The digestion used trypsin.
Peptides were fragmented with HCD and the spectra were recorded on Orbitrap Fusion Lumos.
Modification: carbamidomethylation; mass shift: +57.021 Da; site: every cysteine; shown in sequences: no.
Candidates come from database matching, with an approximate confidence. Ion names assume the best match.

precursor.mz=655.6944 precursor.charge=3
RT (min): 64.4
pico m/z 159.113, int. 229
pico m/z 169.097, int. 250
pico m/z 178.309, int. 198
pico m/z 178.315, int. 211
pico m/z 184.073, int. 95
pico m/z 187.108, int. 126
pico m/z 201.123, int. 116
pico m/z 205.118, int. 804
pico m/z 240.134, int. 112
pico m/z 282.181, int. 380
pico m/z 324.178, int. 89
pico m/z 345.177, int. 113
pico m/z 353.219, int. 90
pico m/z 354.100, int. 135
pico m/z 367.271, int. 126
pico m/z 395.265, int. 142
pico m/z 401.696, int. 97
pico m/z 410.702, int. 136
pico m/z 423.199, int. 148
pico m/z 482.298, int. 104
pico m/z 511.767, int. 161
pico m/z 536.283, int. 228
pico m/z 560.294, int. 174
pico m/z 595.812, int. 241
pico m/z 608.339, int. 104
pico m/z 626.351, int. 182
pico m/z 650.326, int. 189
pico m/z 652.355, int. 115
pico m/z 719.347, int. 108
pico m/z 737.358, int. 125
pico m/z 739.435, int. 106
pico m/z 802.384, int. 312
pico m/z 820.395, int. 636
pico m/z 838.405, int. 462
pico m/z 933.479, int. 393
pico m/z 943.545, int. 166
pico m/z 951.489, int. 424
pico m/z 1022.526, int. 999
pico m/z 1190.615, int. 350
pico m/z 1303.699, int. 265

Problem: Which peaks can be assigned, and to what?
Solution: internal-AP 169.097, y2-H2O 187.108, internal-IS 201.123, y2 205.118, internal-APA 240.134, internal-IAP 282.181, internal-ISSG 345.177, internal-IAPA 353.219, internal-PALI 395.265, b8-H2O 2+ 410.702, b4 423.199, internal-PALIS 482.298, b10 2+ 511.767, b5 536.283, b11 2+ 560.294, b12 2+ 595.812, b6 650.326, b13 2+ 652.355, b7-H2O 719.347, b7 737.358, b8-H2O 820.395, b8 838.405, b9-H2O 933.479, y10 943.545, b9 951.489, b10 1022.526, b12 1190.615, b13 1303.699

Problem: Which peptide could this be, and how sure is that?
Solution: AVDHINSTIAPALISSGLSV [99%]

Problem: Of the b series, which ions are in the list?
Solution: b4, b5, b6, b7, b8, b9, b10, b11, b12 and b13.

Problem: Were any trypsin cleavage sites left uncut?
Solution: Zero missed sites.

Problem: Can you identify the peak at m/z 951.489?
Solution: That's b9 at m/z 951.489, in other words the first 9 residues (AVDHINSTI), charge 1+.